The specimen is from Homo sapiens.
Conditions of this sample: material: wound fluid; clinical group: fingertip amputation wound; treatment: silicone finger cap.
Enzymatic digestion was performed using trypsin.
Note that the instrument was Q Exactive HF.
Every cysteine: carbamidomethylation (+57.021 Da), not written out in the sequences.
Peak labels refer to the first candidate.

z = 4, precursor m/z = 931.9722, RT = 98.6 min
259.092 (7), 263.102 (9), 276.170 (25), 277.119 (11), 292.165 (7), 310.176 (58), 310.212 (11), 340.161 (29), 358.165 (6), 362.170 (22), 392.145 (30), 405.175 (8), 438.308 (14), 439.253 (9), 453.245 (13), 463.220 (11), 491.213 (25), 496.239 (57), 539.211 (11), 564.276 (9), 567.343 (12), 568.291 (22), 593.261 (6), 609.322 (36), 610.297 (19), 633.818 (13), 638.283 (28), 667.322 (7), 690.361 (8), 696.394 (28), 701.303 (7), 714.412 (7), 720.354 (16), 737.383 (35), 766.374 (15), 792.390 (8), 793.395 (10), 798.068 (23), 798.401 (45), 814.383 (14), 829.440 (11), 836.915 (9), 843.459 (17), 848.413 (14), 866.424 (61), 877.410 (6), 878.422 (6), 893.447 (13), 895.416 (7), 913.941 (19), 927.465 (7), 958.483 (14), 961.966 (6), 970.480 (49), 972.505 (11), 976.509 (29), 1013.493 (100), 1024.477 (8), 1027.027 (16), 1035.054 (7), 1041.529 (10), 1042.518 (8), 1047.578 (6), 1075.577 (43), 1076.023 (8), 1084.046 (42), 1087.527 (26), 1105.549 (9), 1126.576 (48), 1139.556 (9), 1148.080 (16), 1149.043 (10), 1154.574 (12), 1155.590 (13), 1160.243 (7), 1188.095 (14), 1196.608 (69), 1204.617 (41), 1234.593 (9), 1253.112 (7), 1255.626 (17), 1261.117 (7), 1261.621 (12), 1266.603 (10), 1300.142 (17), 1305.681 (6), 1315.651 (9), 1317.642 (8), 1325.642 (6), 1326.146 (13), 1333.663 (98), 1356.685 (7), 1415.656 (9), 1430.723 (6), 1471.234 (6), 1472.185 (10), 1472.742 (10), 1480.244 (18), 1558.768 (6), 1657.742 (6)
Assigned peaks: none
Candidate peptides: not identified
Neutral mass: 3723.860 Da